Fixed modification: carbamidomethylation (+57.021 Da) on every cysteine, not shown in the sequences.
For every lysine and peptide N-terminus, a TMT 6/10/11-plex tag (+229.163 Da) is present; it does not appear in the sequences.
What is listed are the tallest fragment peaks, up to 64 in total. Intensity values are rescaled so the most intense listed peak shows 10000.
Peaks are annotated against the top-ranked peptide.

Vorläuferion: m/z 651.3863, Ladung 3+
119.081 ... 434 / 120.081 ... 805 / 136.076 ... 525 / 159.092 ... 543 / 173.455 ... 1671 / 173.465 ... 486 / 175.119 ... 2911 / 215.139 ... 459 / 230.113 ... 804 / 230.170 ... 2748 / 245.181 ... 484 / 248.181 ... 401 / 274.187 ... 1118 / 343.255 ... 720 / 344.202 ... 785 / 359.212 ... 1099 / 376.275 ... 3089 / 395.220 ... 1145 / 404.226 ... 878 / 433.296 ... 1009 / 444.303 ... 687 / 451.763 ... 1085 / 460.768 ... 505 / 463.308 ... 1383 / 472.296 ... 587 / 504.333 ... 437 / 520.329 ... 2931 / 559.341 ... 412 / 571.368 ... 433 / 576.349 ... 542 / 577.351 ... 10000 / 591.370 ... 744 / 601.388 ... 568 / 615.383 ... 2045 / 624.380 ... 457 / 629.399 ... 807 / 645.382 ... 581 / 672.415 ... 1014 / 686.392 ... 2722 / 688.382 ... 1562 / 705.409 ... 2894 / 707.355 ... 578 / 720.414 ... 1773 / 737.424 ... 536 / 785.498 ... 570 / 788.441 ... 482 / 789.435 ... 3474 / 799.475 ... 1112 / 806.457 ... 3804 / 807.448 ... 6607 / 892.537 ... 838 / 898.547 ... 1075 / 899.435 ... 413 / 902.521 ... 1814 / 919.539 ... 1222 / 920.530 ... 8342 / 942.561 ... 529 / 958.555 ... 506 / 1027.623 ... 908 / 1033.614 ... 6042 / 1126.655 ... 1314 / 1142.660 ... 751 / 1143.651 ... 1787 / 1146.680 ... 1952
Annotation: 376.28 y_1 +K | 463.31 y_2 +S | 520.33 y_3 +G | 577.35 y_4 +G | 705.41 y_5 +Q | 806.46 y_6 +T | 919.54 y_7 +L | 444.30 b_2 +TL | 591.37 b_3 +F | 720.41 b_4 +E | 807.45 b_5 +S | 920.53 b_6 +L | 1033.61 b_7 +L | 559.34 y_4-H2O | 688.38 y_5-NH3 | 344.20 y_5-H2O++ | 788.44 y_6-H2O | 395.22 y_6-NH3++ | 451.76 y_7-NH3++ | 789.44 b_5-H2O | 902.52 b_6-H2O | 892.54 a_6 | 645.38 precursor-H2O+++ | 215.14 int(LT) | 230.11 int(TQ) | 120.08 immonium F | 230.17 whole tag
Rank 1: TLFESLLLTQGGSK - 0.98
Calculated mass: 1951.1396 Da
Bond coverage: 12 of 13
From protein: Dynein axonemal heavy chain 12 (DNAH12, Q6ZR08)
Protein positions: 2792-2805
Organism: Homo sapiens
Order not shown by the fragments: T1-L2
Looks chimeric with: EIVDLVLDR/2 at m/z 650.89, with 175.12 y_1 | 472.30 b_2 | 571.37 b_3 | 615.38 y_5 | 686.39 b_4 | 799.48 b_5 | 898.55 b_6 | 942.56 y_8 | 1126.66 b_8

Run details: Sample: Homo sapiens. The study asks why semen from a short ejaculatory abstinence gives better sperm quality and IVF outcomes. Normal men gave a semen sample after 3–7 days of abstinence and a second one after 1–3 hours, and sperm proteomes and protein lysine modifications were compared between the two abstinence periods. Sample conditions: material: sperm from semen; clinical group: normal. Protein digestion was performed with trypsin. The mass spectrometer used was Orbitrap Fusion, with HCD as the fragmentation method.